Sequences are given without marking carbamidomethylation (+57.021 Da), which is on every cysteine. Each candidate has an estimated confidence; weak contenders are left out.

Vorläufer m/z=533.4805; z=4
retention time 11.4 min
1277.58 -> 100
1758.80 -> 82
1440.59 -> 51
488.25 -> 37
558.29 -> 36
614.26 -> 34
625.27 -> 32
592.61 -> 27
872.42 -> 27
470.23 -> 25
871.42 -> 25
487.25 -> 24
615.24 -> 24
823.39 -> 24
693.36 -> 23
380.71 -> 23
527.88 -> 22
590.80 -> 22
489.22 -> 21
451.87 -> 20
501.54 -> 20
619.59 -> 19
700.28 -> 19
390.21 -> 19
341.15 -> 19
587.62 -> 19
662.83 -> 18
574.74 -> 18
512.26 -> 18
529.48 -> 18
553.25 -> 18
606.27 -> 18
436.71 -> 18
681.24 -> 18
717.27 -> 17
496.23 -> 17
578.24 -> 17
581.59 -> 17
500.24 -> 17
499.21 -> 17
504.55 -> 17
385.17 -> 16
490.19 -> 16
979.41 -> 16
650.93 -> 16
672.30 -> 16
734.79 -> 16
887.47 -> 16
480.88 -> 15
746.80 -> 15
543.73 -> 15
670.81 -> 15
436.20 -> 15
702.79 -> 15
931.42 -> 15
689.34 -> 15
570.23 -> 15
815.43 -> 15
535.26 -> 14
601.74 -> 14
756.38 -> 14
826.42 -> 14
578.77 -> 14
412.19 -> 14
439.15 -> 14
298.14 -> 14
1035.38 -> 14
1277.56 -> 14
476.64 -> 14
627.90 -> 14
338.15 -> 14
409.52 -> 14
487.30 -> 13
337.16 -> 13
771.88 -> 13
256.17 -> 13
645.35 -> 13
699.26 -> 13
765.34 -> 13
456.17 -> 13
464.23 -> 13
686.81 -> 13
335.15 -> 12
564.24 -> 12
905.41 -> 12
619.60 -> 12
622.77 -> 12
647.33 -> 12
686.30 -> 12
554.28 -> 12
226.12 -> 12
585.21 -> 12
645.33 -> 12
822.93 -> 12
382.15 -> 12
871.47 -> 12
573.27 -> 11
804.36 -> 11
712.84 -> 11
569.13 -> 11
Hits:
1. QEDTENHPKT(ph)PESAPENK: 0.70
2. QEDT(ph)ENHPKTPESAPENK: 0.25
These differ only in where the modification sits.
Measured neutral mass: 2129.893 Da
Ion assignments under the best match: PEN internal = 341.15, PESA internal = 385.17, APEN internal = 412.19, b4-H2O = 456.17, y4-NH3 = 470.23, y4 = 487.25, y14+++ = 553.25, y5 = 558.29, b5-H2O = 585.21, y16+++ = 625.27, b6-H2O = 699.26, b6 = 717.27, b12-H2O++ = 734.79, y8 = 871.42, y8 13C = 872.42, y11 = 1277.58

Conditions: Sample origin: Homo sapiens. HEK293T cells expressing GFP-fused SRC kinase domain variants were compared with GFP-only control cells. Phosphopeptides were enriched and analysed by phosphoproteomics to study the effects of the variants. The sample: strain: HEK293T; material: cell lysate; extract: TiO2 phosphopeptide enrichment. Enzyme: trypsin.